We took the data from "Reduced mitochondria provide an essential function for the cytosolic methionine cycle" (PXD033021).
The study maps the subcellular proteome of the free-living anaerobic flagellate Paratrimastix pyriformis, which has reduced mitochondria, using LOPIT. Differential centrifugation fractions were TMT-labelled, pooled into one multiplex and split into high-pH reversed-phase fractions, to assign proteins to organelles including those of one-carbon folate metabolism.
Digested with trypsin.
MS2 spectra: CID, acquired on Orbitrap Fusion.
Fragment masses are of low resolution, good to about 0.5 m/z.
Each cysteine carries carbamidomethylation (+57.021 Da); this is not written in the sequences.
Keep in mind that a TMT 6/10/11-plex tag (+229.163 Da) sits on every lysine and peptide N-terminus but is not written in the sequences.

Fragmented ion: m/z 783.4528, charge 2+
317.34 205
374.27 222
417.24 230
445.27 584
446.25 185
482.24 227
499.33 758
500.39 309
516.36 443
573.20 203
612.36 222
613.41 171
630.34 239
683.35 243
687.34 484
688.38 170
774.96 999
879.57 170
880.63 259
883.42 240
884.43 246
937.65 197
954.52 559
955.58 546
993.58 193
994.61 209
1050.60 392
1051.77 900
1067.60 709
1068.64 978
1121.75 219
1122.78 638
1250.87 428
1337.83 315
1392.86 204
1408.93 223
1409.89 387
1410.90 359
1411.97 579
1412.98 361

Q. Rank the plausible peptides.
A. SGAAGGGPVALPAGVR
Confidence: very strong, 99%

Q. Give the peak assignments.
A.
499.33,y5
683.35,y7 +AL
879.57,y9 +PV
993.58,y11 +GG
1050.60,y12 +G
1121.75,y13 +A
317.34,b1 +S
374.27,b2 +G
445.27,b3 +A
516.36,b4 +A
573.20,b5 +G
630.34,b6 +G
687.34,b7 +G
883.42,b9 +PV
954.52,b10 +A
1067.60,b11 +L
482.24,y5-NH3
417.24,a3
612.36,y6 or b6-H2O
446.25,b3 M+1
500.39,y5 M+1
688.38,b7 M+1

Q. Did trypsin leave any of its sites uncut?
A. Missed sites: 0.

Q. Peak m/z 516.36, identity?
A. m/z 516.36 represents b4, namely the first 4 residues (SGAA), charge 1+.